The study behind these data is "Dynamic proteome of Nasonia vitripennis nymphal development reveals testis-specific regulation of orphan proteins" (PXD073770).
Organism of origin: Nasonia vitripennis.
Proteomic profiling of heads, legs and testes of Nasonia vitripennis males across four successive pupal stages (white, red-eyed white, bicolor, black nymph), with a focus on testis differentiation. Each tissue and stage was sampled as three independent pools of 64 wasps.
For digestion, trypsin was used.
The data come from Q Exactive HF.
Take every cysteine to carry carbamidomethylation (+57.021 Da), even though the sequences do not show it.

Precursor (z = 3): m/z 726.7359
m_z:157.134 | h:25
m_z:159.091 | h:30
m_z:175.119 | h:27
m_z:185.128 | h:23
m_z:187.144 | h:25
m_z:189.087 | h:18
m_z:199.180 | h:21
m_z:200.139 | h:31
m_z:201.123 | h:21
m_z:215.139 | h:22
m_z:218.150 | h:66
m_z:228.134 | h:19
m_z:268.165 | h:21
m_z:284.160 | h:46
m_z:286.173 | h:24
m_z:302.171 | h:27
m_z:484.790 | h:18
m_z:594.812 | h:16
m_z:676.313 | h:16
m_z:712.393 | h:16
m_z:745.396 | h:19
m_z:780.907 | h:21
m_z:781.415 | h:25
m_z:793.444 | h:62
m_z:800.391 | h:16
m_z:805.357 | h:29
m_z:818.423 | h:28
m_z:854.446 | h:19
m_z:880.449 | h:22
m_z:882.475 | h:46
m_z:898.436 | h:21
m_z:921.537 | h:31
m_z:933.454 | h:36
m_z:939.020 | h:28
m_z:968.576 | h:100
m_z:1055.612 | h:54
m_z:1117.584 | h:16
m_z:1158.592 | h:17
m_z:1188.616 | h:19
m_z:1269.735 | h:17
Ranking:
  TSILKEDIEEVKSLFLDAK, probability 90%
Molecular formula: C98H164N22O33
Monoisotopic mass: 2177.1831 Da
Mass error: +1.3 ppm
Matched intensity: 39%
Backbone bonds with an ion: 8 of 18
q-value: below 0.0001
Source protein: RuvB-like helicase (A0A7M7QZV2)
Taxon: Nasonia vitripennis
Fragment ions: 218.150 y2 | 793.444 y7 | 921.537 y8 | 818.423 y14 2+ | 882.475 y15 2+ | 939.020 y16 2+ | 189.087 b2 | 302.171 b3 | 1158.592 b10 | 200.139 y2-H2O | 201.123 y2-NH3 | 745.396 y13-NH3 2+ | 284.160 b3-H2O
Probable second peptide in the scan: AITLSPELAALVGAK, charge 2, m/z 727.44; its peaks: 185.128 b2 | 286.173 b3 | 968.576 y10 | 1055.612 y11 | 1269.735 y13